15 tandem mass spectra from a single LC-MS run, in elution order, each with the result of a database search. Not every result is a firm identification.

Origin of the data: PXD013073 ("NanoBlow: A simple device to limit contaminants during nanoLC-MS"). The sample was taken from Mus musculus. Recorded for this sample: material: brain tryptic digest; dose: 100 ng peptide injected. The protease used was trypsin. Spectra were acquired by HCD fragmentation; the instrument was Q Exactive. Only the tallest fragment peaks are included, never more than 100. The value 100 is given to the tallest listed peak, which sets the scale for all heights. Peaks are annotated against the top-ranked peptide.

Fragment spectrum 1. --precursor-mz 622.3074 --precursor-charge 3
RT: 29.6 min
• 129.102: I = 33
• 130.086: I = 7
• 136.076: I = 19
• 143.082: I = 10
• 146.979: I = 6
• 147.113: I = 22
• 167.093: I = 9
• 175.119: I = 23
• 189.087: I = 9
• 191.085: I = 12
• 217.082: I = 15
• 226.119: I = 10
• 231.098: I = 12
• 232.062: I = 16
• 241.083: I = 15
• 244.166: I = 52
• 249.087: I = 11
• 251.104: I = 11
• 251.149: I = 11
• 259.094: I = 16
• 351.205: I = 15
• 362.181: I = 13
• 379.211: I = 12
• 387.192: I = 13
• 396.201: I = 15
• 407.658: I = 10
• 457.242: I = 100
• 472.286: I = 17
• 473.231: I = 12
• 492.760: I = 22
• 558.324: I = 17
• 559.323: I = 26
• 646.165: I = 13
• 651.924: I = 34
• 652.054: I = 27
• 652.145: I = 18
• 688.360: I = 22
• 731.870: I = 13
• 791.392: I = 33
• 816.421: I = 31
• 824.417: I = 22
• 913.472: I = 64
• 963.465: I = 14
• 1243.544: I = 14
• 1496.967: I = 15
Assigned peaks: 175.119 is y1 +R | 791.392 is y7 | 396.201 is y7^2 | 688.360 is y13^2 | 731.870 is y14^2 +S | 824.417 is y16^2 +NA | 217.082 is b2 +TD | 387.192 is y7-18^2 | 189.087 is a2 | 226.119 is int(APG)
Ranking:
* TDNASEVAITAPGTSHHR as its M+1 isotope (probable, 90%)

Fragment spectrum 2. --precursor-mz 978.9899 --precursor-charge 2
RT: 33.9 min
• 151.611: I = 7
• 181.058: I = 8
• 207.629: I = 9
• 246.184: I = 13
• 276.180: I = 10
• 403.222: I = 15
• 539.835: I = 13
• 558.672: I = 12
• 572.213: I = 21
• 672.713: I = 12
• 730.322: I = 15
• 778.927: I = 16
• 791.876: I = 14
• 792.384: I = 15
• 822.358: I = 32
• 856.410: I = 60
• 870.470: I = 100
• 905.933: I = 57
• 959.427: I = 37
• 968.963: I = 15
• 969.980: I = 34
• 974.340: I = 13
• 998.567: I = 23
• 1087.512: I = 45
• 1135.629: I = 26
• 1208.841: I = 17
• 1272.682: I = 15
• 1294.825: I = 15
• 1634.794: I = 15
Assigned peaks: 246.184 is y2 +VK | 870.470 is y9 | 998.567 is y10 +K | 1135.629 is y11 +H | 1272.682 is y12 +H | 572.213 is b6 | 822.358 is b8 +IH | 959.427 is b9 +H | 1087.512 is b10 +K | 791.876 is b16^2 | 856.410 is b17^2 +E | 905.933 is b18^2 +V | 969.980 is precursor-18^2 | 403.222 is int(HHK) | 792.384 is b16^2+i
Ranking:
* C[Carbamidomethyl]GSLGN[Ammonia-loss]IHHKPGGGQVEVK (outside chance, 30%)
* other (favoured, 70%)

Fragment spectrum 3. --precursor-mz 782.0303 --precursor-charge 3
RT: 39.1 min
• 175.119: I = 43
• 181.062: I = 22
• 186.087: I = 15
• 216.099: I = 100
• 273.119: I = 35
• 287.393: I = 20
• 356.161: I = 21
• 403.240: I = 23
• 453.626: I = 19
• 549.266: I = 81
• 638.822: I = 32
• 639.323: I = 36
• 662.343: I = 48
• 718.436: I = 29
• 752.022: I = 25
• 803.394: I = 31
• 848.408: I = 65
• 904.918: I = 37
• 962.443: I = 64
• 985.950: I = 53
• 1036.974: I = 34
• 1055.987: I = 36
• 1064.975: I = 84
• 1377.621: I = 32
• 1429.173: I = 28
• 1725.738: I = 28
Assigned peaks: 175.119 is y1 +R | 549.266 is y5 | 662.343 is y6 +L | 848.408 is y8 +GE | 962.443 is y9 +N | 803.394 is y15^2 | 985.950 is y18^2 +YSD | 1064.975 is y20^2 +GT | 216.099 is b2 +SQ | 273.119 is b3 +G | 1055.987 is y20-18^2 | 356.161 is b4-18 | 186.087 is int(QG)
Ranking:
* SQGTYSDTKEN[Deamidated]GINGELTSADR (favoured, 80%)
* other (outside chance, 20%)

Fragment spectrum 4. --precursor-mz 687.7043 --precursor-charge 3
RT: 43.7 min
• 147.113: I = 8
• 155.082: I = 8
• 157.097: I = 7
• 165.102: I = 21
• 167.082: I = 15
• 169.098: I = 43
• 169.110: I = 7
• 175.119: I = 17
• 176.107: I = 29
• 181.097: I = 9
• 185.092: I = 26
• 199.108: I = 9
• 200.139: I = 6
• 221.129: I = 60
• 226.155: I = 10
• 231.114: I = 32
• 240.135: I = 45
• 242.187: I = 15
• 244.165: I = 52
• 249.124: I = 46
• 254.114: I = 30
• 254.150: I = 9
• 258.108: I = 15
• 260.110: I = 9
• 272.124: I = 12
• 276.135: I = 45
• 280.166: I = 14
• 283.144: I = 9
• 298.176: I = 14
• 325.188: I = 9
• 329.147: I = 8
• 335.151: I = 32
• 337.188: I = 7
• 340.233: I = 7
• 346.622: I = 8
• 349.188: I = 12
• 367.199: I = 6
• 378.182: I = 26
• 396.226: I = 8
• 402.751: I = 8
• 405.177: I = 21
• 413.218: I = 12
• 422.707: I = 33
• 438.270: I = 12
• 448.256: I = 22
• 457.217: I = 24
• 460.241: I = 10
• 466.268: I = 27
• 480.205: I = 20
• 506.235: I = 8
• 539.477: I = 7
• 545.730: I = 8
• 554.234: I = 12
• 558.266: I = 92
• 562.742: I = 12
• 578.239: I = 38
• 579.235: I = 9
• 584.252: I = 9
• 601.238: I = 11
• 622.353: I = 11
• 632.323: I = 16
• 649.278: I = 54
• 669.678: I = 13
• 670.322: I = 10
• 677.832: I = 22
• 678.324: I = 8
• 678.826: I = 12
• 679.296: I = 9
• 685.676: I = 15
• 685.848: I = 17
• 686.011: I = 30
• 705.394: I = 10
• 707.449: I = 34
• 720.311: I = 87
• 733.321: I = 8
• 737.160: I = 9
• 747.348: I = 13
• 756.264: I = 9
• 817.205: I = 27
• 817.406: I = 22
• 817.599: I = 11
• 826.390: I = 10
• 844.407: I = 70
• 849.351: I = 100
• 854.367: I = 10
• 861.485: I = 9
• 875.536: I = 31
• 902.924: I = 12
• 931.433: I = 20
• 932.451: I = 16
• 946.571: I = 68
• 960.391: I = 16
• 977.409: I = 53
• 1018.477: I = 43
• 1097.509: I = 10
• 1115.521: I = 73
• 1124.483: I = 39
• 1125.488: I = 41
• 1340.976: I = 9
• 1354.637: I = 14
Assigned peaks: 147.113 is y1 +K | 244.165 is y2 +P | 460.241 is y4 +SE | 632.323 is y6 +AT | 747.348 is y7 +D | 844.407 is y8 +P | 422.707 is y8^2 | 931.433 is y9 +S | 1018.477 is y10 +S | 1115.521 is y11 +P | 558.266 is y11^2 | 1354.637 is y14 +PAA | 677.832 is y14^2 | 242.187 is b2 +LK | 707.449 is b7 | 402.751 is b8^2 +P | 875.536 is b9 +A | 438.270 is b9^2 | 946.571 is b10 +A | 226.155 is y2-18 | 826.390 is y8-18 | 457.217 is y9-18^2 | 1097.509 is y11-18 | 817.406 is y17-18^2 | 240.135 is int(PAA) | 254.114 is int(PSS-18) | 272.124 is int(PSS) | 280.166 is int(PTV-18) | 298.176 is int(PTV) | 337.188 is int(PAAP) | 367.199 is int(PAPT) | 466.268 is int(PAPTV)
Ranking:
* LKPAPTVPAAPSSPDATSEPK (secure, 99%)

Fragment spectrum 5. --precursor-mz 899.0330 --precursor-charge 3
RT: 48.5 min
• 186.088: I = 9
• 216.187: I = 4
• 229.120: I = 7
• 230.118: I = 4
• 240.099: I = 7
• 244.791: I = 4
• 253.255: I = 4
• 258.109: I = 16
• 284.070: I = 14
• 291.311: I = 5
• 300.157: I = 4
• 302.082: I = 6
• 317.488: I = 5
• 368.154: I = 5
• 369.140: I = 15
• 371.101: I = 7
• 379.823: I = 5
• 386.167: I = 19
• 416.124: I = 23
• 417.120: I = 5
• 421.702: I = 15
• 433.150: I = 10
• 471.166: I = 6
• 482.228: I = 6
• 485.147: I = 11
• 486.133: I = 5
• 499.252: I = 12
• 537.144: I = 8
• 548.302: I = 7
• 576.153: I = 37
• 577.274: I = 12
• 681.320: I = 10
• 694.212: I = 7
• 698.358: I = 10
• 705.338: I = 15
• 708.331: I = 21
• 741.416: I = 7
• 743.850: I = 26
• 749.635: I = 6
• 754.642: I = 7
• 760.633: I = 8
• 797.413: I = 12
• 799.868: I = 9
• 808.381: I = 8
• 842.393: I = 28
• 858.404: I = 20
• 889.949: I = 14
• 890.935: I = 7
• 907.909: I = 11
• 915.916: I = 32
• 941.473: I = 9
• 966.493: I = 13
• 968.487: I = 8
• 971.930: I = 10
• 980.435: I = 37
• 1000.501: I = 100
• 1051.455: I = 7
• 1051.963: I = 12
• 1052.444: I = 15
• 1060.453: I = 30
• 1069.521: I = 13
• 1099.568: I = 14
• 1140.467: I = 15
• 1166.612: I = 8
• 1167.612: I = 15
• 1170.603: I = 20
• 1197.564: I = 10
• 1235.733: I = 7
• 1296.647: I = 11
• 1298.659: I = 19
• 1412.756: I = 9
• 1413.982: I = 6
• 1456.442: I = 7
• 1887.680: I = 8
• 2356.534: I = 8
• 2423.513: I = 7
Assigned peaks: 577.274 is y4 | 705.338 is y5 +Q | 842.393 is y6 +H | 421.702 is y6^2 | 941.473 is y7 +V | 1069.521 is y8 +Q | 1197.564 is y9 +Q | 708.331 is y11^2 +SM | 743.850 is y12^2 +A | 858.404 is y14^2 +TQ | 915.916 is y15^2 +D | 980.435 is y16^2 +E | 1060.453 is y17^2 +C[Carbamidomethyl] | 1140.467 is y18^2 +C[Carbamidomethyl] | 302.082 is b3 +C[Pyro-carbamidomethyl]SA | 416.124 is b4 +N | 576.153 is b5 +C[Carbamidomethyl] | 971.930 is y16-17^2 | 1051.455 is y17-18^2 | 284.070 is b3-18 | 433.150 is int(SANC[Carbamidomethyl]) | 1051.963 is y17-18^2+i
Ranking:
* C[Pyro-carbamidomethyl]SANC[Carbamidomethyl]C[Carbamidomethyl]EDTQASMQQVHQC[Carbamidomethyl]IER (favoured, 70%)
* other (outside chance, 30%)

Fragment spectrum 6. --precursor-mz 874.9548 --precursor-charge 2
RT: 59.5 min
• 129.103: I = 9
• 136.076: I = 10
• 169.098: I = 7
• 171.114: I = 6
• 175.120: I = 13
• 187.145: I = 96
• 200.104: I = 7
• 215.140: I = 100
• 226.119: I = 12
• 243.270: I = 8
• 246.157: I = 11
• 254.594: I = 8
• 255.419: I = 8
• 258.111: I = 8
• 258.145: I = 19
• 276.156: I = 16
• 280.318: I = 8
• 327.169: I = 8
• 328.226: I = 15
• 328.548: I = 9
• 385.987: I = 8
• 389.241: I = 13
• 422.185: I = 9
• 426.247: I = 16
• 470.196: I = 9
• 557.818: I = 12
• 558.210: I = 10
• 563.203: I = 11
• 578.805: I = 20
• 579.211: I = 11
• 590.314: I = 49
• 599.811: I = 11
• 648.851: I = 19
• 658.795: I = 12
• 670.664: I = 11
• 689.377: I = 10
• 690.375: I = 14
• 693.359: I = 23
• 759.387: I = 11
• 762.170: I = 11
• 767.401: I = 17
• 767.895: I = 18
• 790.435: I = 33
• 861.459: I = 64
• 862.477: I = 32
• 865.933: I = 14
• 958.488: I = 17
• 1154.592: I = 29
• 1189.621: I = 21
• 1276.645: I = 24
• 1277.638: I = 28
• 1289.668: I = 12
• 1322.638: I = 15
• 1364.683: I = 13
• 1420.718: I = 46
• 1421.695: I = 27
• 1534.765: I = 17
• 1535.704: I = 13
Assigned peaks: 276.156 is y2 +EK | 389.241 is y3 +I | 590.314 is y5 +SN | 689.377 is y6 +V | 790.435 is y7 +T | 861.459 is y8 +A | 1189.621 is y11 +DNV | 1276.645 is y12 +S | 1420.718 is y14 +GS | 767.401 is y15^2 +L | 215.140 is b2 +TL | 328.226 is b3 +L | 958.488 is b10 | 129.103 is y1-18 | 258.145 is y2-18 | 187.145 is a2 | 865.933 is precursor-17^2 | 171.114 is int(LG) | 690.375 is y6+i | 1277.638 is y12+i
Ranking:
* TLLGSSDNVATVSNIEK as its M+1 isotope (uncertain, 55%)
* TLLGSSDN[Deamidated]VATVSNIEK (outside chance, 10%)
* other (outside chance, 35%)
Either deamidation, or the instrument picked a heavier isotope.

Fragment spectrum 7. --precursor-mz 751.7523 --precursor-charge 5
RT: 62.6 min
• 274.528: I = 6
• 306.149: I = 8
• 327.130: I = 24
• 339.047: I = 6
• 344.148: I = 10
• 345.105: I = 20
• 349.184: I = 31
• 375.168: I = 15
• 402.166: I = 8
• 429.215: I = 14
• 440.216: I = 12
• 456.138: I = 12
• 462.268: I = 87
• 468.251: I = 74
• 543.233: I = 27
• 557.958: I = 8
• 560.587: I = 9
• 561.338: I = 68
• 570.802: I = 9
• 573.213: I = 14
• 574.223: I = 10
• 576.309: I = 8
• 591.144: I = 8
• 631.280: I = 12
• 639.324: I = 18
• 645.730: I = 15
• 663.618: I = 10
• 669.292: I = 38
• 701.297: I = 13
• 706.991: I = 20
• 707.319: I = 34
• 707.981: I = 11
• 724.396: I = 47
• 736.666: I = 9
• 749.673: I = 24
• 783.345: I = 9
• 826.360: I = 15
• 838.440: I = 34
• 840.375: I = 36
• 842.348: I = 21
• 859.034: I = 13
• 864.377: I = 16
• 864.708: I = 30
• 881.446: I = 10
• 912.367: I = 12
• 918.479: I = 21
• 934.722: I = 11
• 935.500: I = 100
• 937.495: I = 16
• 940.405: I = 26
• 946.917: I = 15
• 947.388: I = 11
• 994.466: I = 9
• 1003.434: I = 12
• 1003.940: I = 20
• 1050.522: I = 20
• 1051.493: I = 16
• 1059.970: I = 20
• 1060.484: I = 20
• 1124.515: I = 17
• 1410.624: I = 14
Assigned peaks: 349.184 is y3 +SSR | 462.268 is y4 +L | 561.338 is y5 +V | 724.396 is y6 +Y | 838.440 is y7 +N | 935.500 is y8 +P | 468.251 is y8^2 | 1050.522 is y9 +D | 543.233 is b5 | 842.348 is b8 +PSD | 669.292 is b12^2 | 783.345 is b14^2 +DL | 840.375 is b15^2 +N | 560.587 is b15^3 | 631.280 is b17^3 +PD | 1003.434 is b18^2 +N | 1059.970 is b19^2 +L | 706.991 is b19^3 | 749.673 is b20^3 +Q | 864.377 is b24^3 | 940.405 is b26^3 +LD | 918.479 is y8-17 | 327.130 is int(NPD) | 344.148 is int(DDL) | 345.105 is int(GGDD) | 375.168 is int(PNY) | 440.216 is int(DLNP) | 707.319 is b19^3+i | 864.708 is b24^3+i | 1003.940 is b18^2+i
Ranking:
* HGGYQPSDEHKTDLNPDNLQGGDDLDPNYVLSSR as its M+1 isotope (uncertain, 55%)
* HGGYQPSDEHKTDLNPDNLQ[Deamidated]GGDDLDPNYVLSSR (outside chance, 15%)
* HGGYQPSDEHKTDLNPDN[Deamidated]LQGGDDLDPNYVLSSR (outside chance, 10%)
* other (outside chance, 20%)

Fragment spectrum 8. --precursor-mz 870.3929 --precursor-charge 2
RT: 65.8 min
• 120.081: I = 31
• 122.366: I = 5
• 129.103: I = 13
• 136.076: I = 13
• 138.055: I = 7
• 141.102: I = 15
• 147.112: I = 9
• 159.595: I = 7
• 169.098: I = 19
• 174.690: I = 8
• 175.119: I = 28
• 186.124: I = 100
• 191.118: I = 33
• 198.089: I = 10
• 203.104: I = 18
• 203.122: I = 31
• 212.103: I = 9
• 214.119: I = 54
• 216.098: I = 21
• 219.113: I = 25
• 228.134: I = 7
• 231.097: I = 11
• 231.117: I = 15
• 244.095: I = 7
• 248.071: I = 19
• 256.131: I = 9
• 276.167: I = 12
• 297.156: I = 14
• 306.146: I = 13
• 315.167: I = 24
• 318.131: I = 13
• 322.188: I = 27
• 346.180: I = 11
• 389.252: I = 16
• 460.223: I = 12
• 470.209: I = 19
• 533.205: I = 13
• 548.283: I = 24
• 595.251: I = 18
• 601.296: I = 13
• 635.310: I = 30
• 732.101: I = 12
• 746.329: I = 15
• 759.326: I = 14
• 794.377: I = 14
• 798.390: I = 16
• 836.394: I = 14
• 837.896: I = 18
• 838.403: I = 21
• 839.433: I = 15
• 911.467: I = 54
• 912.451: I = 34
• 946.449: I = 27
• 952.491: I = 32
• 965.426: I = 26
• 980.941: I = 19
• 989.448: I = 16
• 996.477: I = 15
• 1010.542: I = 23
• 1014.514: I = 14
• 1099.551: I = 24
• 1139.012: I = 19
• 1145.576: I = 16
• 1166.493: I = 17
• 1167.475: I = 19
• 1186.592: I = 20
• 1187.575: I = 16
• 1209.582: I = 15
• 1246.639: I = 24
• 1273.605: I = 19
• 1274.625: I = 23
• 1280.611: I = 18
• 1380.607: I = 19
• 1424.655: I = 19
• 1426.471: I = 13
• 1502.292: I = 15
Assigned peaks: 175.119 is y1 +R | 276.167 is y2 +T | 389.252 is y3 +L | 952.491 is y8 | 1099.551 is y9 +F | 1186.592 is y10 +S | 219.113 is b2 +AF | 306.146 is b3 +S | 191.118 is a2 | 120.081 is imm(F)
Ranking:
* AFSC[Carbamidomethyl]SSFNSNTFLTR as its M+1 isotope (favoured, 70%)
* other (outside chance, 30%)

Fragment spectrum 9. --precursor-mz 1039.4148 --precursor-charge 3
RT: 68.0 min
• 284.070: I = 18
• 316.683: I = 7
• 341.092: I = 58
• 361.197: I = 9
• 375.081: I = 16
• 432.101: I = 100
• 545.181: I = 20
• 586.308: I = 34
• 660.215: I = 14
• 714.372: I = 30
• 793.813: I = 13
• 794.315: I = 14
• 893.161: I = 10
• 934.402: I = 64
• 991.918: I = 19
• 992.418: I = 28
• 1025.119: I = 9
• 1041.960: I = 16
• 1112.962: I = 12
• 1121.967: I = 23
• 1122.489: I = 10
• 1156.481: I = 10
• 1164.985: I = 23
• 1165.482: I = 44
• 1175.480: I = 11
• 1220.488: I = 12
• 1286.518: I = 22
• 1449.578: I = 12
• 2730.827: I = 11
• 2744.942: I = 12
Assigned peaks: 361.197 is y2 +WR | 586.308 is y4 +PQ | 714.372 is y5 +Q | 1175.480 is y9 | 1449.578 is y11 +C[Carbamidomethyl]N | 793.813 is y12^2 +H | 934.402 is y15^2 +PAL | 991.918 is y16^2 +D | 1164.985 is y19^2 +SC[Carbamidomethyl]V | 1286.518 is y21^2 +DQ | 375.081 is b3 +C[Pyro-carbamidomethyl]AC[Carbamidomethyl] | 432.101 is b4 +G | 545.181 is b5 +L | 660.215 is b6 +D | 1112.962 is y18-17^2 | 1156.481 is y19-17^2 | 1220.488 is y20-17^2 | 794.315 is y12^2+i | 992.418 is y16^2+i | 1165.482 is y19^2+i
Ranking:
* C[Pyro-carbamidomethyl]AC[Carbamidomethyl]GLDQSC[Carbamidomethyl]VDPALHC[Carbamidomethyl]NC[Carbamidomethyl]DADQPQWR (favoured, 75%)
* other (outside chance, 25%)

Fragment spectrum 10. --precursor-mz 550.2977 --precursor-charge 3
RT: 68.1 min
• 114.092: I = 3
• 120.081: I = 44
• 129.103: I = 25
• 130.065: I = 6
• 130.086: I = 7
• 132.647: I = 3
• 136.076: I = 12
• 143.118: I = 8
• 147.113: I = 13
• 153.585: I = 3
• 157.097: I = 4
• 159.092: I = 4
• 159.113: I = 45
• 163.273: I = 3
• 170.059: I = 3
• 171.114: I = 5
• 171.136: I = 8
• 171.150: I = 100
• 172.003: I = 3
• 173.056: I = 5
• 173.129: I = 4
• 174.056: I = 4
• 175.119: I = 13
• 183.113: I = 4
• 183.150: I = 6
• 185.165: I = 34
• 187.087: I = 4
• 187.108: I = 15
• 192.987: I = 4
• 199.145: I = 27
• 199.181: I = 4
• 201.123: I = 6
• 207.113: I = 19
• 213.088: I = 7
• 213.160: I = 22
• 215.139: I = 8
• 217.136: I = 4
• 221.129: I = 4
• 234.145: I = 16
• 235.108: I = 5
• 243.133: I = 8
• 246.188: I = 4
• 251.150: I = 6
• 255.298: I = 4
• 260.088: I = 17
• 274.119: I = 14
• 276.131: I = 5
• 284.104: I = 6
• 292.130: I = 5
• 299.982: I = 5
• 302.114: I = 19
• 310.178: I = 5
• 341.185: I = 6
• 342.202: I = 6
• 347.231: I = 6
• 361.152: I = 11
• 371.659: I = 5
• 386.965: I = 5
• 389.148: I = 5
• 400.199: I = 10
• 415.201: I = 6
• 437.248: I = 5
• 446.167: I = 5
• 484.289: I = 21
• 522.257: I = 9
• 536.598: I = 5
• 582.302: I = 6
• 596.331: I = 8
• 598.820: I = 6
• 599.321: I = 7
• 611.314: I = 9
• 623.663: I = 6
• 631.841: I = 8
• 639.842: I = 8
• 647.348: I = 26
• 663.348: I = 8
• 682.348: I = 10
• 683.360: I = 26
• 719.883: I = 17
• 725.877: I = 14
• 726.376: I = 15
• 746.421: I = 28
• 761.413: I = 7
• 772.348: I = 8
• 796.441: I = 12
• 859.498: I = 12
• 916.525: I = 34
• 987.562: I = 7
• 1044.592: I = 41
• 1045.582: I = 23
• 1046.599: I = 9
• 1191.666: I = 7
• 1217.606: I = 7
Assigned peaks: 147.113 is y1 +K | 234.145 is y2 +S | 347.231 is y3 +L | 484.289 is y4 +H | 647.348 is y5 +Y | 746.421 is y6 +V | 859.498 is y7 +I | 916.525 is y8 +G | 987.562 is y9 +A | 1044.592 is y10 +G | 1191.666 is y11 +F | 596.331 is y11^2 | 639.842 is y12^2 +S | 725.877 is y14^2 +GD | 199.145 is b2 +VV | 129.103 is y1-18 | 130.086 is y1-17 | 772.348 is b9-18 | 171.150 is a2 | 143.118 is int(GI-28) | 157.097 is int(VG) | 171.114 is int(GI) | 173.056 is int(GD) | 173.129 is int(LS-28) | 183.113 is int(LS-18) | 185.165 is int(IV-28) | 201.123 is int(LS) | 207.113 is int(SF-28) | 213.160 is int(IV) | 235.108 is int(SF) | 251.150 is int(HL) | 260.088 is int(GDS) | 274.119 is int(SFG-18) | 292.130 is int(SFG) | 400.199 is int(VYH) | 120.081 is imm(F) | 136.076 is imm(Y) | 726.376 is y14^2+i
Ranking:
* VVGDSFGAGIVYHLSK (secure, 99%)

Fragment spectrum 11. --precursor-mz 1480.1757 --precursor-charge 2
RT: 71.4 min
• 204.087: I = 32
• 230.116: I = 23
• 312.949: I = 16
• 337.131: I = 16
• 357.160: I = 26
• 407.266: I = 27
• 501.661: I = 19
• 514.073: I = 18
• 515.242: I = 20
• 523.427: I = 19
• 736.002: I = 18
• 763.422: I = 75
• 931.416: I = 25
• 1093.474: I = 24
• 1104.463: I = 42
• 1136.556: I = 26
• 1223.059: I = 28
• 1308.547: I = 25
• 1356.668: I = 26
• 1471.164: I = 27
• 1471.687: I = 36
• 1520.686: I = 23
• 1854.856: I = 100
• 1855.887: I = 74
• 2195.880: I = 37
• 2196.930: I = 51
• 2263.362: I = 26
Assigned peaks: nothing assigned
Ranking: unassigned

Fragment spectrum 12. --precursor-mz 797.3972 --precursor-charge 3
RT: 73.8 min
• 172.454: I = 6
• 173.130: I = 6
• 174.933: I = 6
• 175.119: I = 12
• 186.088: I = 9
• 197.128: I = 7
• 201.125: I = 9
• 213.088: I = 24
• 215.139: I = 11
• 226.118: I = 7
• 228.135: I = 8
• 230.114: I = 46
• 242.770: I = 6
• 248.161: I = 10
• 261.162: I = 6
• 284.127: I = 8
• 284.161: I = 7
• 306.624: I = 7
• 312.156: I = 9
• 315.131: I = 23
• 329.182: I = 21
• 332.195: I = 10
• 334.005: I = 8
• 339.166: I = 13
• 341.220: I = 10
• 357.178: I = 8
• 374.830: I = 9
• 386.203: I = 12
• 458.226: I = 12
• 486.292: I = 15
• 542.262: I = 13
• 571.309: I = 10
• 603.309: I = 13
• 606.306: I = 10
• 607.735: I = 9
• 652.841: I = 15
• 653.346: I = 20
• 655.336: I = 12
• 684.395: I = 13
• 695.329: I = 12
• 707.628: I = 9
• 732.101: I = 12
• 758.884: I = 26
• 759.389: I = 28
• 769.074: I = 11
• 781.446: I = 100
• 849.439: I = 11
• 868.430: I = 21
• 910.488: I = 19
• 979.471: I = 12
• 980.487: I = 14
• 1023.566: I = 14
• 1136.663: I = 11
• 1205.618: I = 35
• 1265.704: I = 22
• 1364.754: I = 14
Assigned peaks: 248.161 is y2 +TK | 980.487 is y8 | 1205.618 is y10 +PQ | 603.309 is y10^2 | 652.841 is y11^2 +V | 758.884 is y13^2 +PD | 186.088 is b3 +GGA | 315.131 is b4 +E | 542.262 is b6 +VQ | 655.336 is b7 +I | 284.127 is int(APD) | 312.156 is int(PDV) | 332.195 is int(IFA) | 339.166 is int(EVQ-18) | 341.220 is int(VQI) | 357.178 is int(EVQ) | 653.346 is y11^2+i | 759.389 is y13^2+i
Ranking:
* GGAEVQIFAPDVPQMHVIDHTK as its M+1 isotope (uncertain, 40%)
* other (uncertain, 60%)

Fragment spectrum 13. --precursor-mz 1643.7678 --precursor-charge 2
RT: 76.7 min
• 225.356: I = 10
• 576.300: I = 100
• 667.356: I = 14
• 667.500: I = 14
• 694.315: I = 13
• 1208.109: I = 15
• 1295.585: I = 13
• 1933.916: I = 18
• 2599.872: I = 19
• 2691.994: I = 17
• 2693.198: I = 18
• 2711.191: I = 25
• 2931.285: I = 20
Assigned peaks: 576.300 is y6 | 1933.916 is y20 | 1295.585 is b12 | 2693.198 is b27-17
Ranking:
* FPTSTYDLSGPEGPGPFEASQSAESAVPASSSK as its M+1 isotope (uncertain, 60%)
* other (uncertain, 40%)

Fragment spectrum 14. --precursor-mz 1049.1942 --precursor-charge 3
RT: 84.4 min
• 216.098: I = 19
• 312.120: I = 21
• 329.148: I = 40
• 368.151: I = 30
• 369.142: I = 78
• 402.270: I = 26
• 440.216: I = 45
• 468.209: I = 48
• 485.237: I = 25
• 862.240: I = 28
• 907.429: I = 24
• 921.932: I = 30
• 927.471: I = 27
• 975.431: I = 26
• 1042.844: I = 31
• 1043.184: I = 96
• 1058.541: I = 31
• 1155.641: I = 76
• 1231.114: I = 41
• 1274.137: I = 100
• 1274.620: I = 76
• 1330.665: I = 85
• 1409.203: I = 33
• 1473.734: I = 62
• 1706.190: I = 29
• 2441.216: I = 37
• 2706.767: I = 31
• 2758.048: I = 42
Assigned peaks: 402.270 is y4 | 1155.641 is y12 | 927.471 is y18^2 | 1058.541 is y20^2 +YV | 1231.114 is y23^2 +SQ[Deamidated]E | 1274.620 is y24^2 +S | 1409.203 is y27^2 +GVL | 1473.734 is y28^2 +E | 329.148 is b3 +QAE | 485.237 is b5 +GV | 312.120 is b3-17 | 368.151 is b4-18 | 369.142 is b4-17 | 468.209 is b5-17 | 921.932 is b17-17^2 | 1043.184 is precursor-18^3
Ranking:
* QAEGVLSSQ[Deamidated]EYVLSHTEMPGTLQAADAAIK (uncertain, 50%)
* QAEGVLSSQEYVLSHTEMPGTLQAADAAIK as its M+1 isotope (outside chance, 35%)
* other (outside chance, 15%)
Either deamidation, or the instrument picked a heavier isotope.

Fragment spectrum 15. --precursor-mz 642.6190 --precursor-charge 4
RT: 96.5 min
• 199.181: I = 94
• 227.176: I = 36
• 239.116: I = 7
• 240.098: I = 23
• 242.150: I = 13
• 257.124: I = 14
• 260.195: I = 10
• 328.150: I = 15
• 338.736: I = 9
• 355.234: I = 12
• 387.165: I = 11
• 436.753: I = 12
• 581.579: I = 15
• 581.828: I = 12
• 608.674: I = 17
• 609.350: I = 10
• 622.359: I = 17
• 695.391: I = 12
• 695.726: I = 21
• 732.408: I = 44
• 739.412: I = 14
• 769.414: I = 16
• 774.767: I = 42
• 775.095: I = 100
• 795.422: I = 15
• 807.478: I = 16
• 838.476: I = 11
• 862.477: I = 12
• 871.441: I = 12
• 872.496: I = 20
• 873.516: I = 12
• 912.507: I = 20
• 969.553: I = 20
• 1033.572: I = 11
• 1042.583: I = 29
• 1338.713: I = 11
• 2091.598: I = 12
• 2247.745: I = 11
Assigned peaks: 260.195 is y2 +LK | 622.359 is y5 +FNT | 872.496 is y7 +HI | 436.753 is y7^2 | 912.507 is y15^2 | 608.674 is y15^3 | 1042.583 is y17^2 +FL | 695.391 is y17^3 | 227.176 is b2 +LI | 355.234 is b3 +Q | 1338.713 is y11-18 | 1033.572 is y17-18^2 | 199.181 is a2 | 695.726 is y17^3+i
Ranking:
* LIQQFLTLRPDQQLHIFNTLK as its M+1 isotope (favoured, 70%)
* LIQQFLTLRPDQQ[Deamidated]LHIFNTLK (outside chance, 5%)
* LIQQFLTLRPDQ[Deamidated]QLHIFNTLK (outside chance, 5%)
* LIQQ[Deamidated]FLTLRPDQQLHIFNTLK (outside chance, 5%)